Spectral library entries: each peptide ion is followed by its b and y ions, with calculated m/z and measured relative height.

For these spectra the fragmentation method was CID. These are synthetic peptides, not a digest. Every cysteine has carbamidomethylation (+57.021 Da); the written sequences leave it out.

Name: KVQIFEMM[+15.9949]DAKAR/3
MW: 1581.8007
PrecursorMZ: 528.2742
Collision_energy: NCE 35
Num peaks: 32
175.119 3 y1
223.148 9 y4++
228.171 6 b2
246.156 6 y2
280.661 2 y5++
354.179 6 y6++
356.229 3 b3
373.216 2 b6++
374.251 11 y3
419.699 33 y7++
445.288 12 y4
469.313 8 b4
484.220 8 y8++
512.254 3 b8++
557.755 29 y9++
560.315 21 y5
569.767 2 b9++
605.286 3 b10++
614.297 33 y10++
616.382 5 b5
669.333 42 b11++
678.326 73 y11++
704.852 2 b12++
707.350 11 y6
727.860 100 y12++
745.424 21 b6
838.391 5 y7
876.465 9 b7
967.434 2 y8
1114.502 3 y9
1138.527 5 b9
1227.586 2 y10

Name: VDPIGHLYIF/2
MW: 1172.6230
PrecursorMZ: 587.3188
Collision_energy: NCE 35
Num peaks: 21
166.086 3 y1
215.103 5 b2
279.170 14 y2
425.239 2 b4
431.745 2 y7++
442.234 2 y3
448.237 14 b8++
480.271 100 y8++
482.261 7 b5
504.779 48 b9++
537.785 8 y9++
555.318 8 y4
619.320 5 b6
692.377 2 y5
732.404 5 b7
749.398 5 y6
862.482 4 y7
895.467 29 b8
959.535 17 y8
1008.551 43 b9
1074.562 1 y9

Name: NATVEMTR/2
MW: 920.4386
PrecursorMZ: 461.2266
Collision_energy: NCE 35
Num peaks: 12
175.119 5 y1
186.087 30 b2
276.167 5 y2
287.135 20 b3
368.687 30 y6++
386.203 10 b4
404.205 10 y7++
407.207 15 y3
536.250 55 y4
635.318 70 y5
646.286 5 b6
736.366 100 y6

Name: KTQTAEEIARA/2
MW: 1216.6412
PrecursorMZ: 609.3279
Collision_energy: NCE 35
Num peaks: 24
230.150 13 b2
246.156 5 y2
280.164 1 y5++
317.193 11 y3
358.208 4 b3
430.277 26 y4
430.727 6 y8++
451.235 1 b8++
459.256 3 b4
486.753 8 b9++
494.757 4 y9++
530.293 16 b5
545.280 16 y10++
559.320 29 y5
564.804 62 b10++
659.336 5 b6
688.362 39 y6
759.400 36 y7
788.378 15 b7
860.447 57 y8
901.463 10 b8
972.500 10 b9
988.506 52 y9
1089.553 100 y10

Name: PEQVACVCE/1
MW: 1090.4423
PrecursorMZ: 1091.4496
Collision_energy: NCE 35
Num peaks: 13
308.091 3 y2
355.161 25 b3
407.159 7 y3
454.230 18 b4
525.267 37 b5
567.190 8 y4
638.227 16 y5
685.297 48 b6
737.296 7 y6
784.366 100 b7
865.354 9 y7
944.396 44 b8
994.397 2 y8

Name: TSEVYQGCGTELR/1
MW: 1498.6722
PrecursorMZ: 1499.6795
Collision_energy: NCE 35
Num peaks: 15
518.293 1 y4
575.315 7 y5
708.320 2 b6
735.345 4 y6
765.341 1 b7
792.367 12 y7
920.425 5 y8
925.372 1 b8
982.393 1 b9
1083.441 12 b10
1182.557 100 y10
1212.484 3 b11
1311.600 14 y11
1325.568 4 b12
1398.632 14 y12